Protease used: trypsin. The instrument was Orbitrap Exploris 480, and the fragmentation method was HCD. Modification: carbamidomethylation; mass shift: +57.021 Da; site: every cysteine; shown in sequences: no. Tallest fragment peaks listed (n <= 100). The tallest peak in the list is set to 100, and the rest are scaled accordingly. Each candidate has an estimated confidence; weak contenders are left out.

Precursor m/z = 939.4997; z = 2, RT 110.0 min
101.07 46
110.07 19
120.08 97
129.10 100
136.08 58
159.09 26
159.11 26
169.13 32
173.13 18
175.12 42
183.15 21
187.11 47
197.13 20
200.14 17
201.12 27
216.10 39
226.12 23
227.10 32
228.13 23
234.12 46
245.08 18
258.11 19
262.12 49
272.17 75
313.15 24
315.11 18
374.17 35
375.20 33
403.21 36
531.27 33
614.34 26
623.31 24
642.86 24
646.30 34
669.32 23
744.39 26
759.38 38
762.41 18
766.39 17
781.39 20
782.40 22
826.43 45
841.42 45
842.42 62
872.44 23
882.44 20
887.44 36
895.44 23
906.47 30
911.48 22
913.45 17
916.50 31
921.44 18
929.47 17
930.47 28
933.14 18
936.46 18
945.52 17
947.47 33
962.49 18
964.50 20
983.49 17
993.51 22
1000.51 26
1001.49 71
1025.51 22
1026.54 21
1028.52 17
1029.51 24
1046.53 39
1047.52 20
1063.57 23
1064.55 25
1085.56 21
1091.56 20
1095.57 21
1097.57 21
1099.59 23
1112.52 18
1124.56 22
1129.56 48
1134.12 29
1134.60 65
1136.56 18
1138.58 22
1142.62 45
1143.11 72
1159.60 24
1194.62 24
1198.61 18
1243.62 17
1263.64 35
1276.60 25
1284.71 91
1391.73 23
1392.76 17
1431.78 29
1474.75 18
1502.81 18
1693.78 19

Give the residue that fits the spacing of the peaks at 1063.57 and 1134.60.
The spacing comes out at 71.03. That corresponds to alanine (A), residue mass 71.04.

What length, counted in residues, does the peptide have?
Peptide length = 16 residues.

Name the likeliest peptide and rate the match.
1. PEFLKEAFGVNMQIVR, confident

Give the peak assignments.
y1 at 175.12, y8 at 916.50, y9 at 1063.57, y10 at 1134.60, y11 at 1263.64, y12 at 1391.73, b2 at 227.10, b3 at 374.17, b6 at 744.39, b8 at 962.49, y9-NH3 at 1046.53, imm(Q) at 101.07, imm(F) at 120.08

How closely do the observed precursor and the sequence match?
-1.1 ppm, based on a calculated m/z of 939.5007.

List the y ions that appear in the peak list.
y1, y8, y9, y10, y11 and y12.

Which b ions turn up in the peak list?
b2, b3, b6 and b8.